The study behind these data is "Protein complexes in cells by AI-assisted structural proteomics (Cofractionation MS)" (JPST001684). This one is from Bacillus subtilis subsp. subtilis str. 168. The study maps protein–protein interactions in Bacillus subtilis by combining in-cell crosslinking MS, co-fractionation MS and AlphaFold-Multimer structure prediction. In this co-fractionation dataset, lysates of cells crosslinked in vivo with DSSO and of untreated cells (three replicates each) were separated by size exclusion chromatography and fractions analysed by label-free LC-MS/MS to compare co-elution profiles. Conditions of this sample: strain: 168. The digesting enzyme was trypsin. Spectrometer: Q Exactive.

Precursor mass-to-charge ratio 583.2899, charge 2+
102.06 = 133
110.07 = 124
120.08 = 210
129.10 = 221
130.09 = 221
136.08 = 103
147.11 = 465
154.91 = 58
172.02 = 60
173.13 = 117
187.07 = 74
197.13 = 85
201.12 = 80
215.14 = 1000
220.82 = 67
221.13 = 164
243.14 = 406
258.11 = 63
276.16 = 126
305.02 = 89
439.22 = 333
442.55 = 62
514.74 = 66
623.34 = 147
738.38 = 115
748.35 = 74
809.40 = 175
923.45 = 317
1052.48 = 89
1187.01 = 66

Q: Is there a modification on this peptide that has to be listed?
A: No modifications to list.

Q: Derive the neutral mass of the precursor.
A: Mass (neutral) 1164.565 Da, computed as (m/z − 1.00728) × 2.

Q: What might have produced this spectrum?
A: LENADALYEK
Est. probability: 99%

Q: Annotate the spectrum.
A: Imm-E at 102.06 | y1-H2O+ at 129.10 | y1-NH3+ at 130.09 | Imm-Y at 136.08 | y1+ at 147.11 | internal AD at 187.07 | a2+ at 215.14 | b2+ at 243.14 | internal ADA at 258.11 | y2+ at 276.16 | y3+ at 439.22 | y5+ at 623.34 | y6+ at 738.38 | y7+ at 809.40 | y8+ at 923.45 | y9+ at 1052.48

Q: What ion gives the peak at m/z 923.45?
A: Identity of m/z 923.45: y8+ - the last 8 residues (NADALYEK), charge 1+.